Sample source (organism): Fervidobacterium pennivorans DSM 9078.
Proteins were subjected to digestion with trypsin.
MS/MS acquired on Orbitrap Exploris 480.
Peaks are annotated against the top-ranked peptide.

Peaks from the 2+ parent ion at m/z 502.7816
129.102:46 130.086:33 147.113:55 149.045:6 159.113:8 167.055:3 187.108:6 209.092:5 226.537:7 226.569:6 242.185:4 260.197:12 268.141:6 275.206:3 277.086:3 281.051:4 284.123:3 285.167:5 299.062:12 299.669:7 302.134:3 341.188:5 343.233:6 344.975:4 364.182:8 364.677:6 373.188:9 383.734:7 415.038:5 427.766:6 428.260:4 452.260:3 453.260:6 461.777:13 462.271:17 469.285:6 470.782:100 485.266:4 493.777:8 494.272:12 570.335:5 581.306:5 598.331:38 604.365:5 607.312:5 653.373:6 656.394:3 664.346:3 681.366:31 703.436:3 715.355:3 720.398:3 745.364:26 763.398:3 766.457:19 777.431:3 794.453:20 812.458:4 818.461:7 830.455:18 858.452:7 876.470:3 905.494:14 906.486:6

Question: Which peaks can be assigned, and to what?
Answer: {"147.11": "y1 +K", "260.20": "y2 +I", "607.31": "y5 +AEM(ox)", "720.40": "y6 +I", "285.17": "b2 +QR", "469.29": "b4 +IA", "598.33": "b5 +E", "299.67": "b5(2+)", "745.36": "b6 +M(ox)", "373.19": "b6(2+)", "858.45": "b7 +I", "129.10": "y1-H2O", "130.09": "y1-NH3", "242.19": "y2-H2O", "343.23": "y3-CH4SO", "656.39": "y6-CH4SO", "268.14": "b2-NH3", "452.26": "b4-NH3", "581.31": "b5-NH3", "681.37": "b6-CH4SO", "364.18": "b6-H2O(2+)", "364.68": "b6-NH3(2+)", "794.45": "b7-CH4SO", "570.34": "a5", "830.46": "a7", "470.78": "p-CH4SO(2+)", "493.78": "p-H2O(2+)", "494.27": "p-NH3(2+)"}

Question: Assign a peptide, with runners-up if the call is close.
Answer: QRIAEM(ox)IK, very high

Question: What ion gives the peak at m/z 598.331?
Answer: It is b5 at m/z 598.331: the first 5 residues (QRIAE), charge 1+.